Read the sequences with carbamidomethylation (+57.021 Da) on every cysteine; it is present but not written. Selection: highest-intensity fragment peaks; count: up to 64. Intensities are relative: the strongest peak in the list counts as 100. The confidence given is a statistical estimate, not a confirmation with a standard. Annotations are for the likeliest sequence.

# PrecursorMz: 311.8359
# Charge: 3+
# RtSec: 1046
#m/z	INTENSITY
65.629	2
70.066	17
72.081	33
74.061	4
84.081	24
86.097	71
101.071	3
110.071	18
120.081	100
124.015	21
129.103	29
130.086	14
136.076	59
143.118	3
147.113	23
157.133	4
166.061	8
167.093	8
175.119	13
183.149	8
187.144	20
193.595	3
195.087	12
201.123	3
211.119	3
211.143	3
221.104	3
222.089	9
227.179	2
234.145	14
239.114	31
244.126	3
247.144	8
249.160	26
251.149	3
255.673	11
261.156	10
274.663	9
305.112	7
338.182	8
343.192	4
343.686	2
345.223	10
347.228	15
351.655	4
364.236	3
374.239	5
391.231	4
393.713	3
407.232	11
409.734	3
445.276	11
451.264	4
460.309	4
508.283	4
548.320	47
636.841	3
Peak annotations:
ion	m/z
y1 +R	175.119
y2 +Y	338.182
y3 +I	451.264
y4 +P	548.320
y4++	274.663
y5++ +H	343.192
y6++ +T	393.713
b3++ +FTH	193.595
int. PI-CO	183.149
int. TH-CO	211.119
int. PI	211.143
int. TH-H2O	221.104
int. TH	239.114
imm. P	70.066
imm. T	74.061
imm. L/I	86.097
imm. H	110.071
imm. F	120.081
imm. Y	136.076
Candidate sequences:
1. FTHPIYR, probability 99%
Formula: C45H64N12O10
Theoretical neutral mass: 932.4868 Da
Cleavages seen: 6 of 6
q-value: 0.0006
From protein: DE-cadherin (PSYICH_LOCUS4514, A0A9P0GA18)
Protein positions: 497-503
Observed mass: 932.486 Da
Stretches of unproven order: none

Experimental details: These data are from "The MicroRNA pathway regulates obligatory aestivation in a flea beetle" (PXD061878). The sample comes from Psylliodes chrysocephalus. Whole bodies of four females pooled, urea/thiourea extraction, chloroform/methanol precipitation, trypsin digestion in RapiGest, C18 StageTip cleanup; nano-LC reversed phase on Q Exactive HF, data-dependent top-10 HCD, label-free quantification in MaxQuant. Conditions of this sample: material: whole body, adult females (pool of 4). Digestion: trypsin. Fragmentation technique: HCD.